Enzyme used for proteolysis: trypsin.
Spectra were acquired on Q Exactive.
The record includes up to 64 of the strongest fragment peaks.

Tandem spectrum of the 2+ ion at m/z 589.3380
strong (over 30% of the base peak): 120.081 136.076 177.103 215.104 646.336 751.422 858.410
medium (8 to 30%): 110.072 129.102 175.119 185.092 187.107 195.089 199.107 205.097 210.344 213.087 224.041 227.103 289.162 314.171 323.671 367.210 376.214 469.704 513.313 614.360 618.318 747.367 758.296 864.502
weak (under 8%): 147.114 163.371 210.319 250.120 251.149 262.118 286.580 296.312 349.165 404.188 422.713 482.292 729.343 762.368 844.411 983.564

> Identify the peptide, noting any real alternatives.
DVVIHTPLQR [99%]

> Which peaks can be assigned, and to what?
175.119: y1 | 513.313: y4 | 614.360: y5 | 751.422: y6 | 376.214: y6(2+) | 864.502: y7 | 482.292: y8(2+) | 215.104: b2 | 314.171: b3 | 367.210: y6-H2O(2+) | 187.107: a2 | 110.072: immonium H

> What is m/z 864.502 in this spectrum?
m/z 864.502 = y7; the last 7 residues (IHTPLQR), charge 1+.

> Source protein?
L-threonine dehydratase biosynthetic IlvA (ilvA, P37946), residues 25 to 34.